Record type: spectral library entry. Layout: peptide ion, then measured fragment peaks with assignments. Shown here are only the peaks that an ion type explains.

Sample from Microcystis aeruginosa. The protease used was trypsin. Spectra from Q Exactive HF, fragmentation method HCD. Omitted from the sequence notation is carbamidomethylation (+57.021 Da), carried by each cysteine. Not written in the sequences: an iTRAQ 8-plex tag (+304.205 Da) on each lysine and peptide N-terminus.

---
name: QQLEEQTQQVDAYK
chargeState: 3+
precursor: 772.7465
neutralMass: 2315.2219
MZ: [101.071,102.055,136.076,305.210,358.172,433.269,451.315,561.327,614.380,646.419,674.412,685.416,800.443,803.452,899.515,932.496,1027.576,1060.554,1143.589,1161.608]
ab: [52.9,19.2,14.5,30.6,15.4,85.4,100.0,73.5,49.7,10.9,58.1,45.3,66.2,76.2,25.5,53.9,12.9,40.9,14.6,13.9]
ann: ["imm(Q)","imm(E)","imm(Y)","cleaved tag","QTQ internal","b1","y1","b2","y2","a3","b3","y3","y4","b4","y5","b5","y6","b6","b7-H2O","b7"]
Certainty: confident, 99%

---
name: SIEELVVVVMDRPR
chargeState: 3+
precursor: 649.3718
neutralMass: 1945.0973
MZ: [102.055,171.149,175.119,199.144,214.640,255.144,259.093,272.172,305.209,392.242,411.247,428.273,436.741,505.325,634.365,657.312,674.335,756.381,763.409,773.406,855.450,872.475,876.493,954.512,971.538,975.562,1074.616]
ab: [27.9,16.7,33.7,16.7,80.5,6.5,21.4,47.5,18.4,25.7,11.1,38.1,16.4,20.4,26.7,11.1,14.5,20.5,100.0,20.9,18.1,18.6,65.4,14.7,16.5,28.2,10.7]
ann: ["imm(E)","VV-CO internal","y1","VV internal","y3 2+","y2-NH3","EE internal","y2","cleaved tag","b1","y3-NH3","y3","y7 2+","b2","b3","y5-NH3","y5","y6-NH3","b4","y6","y7-NH3","y7","b5","y8-NH3","y8","b6","b7"]
Certainty: confident, 99%

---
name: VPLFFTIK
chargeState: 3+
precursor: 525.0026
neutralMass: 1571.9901
MZ: [183.149,211.144,231.112,249.122,267.148,295.143,305.209,358.211,376.284,404.278,451.315,501.332,564.399,586.421,614.415,665.447,761.482]
ab: [7.2,6.8,3.4,3.6,4.5,1.6,14.1,4.3,9.4,100.0,47.1,3.3,14.4,3.5,24.6,7.9,8.9]
ann: ["PL-CO internal","PL internal","FT-H2O internal","FT internal","FF-CO internal","FF internal","cleaved tag","PLF internal","a1","b1","y1","b2","y2","a3","b3","y3","b4"]
Certainty: confident, 99%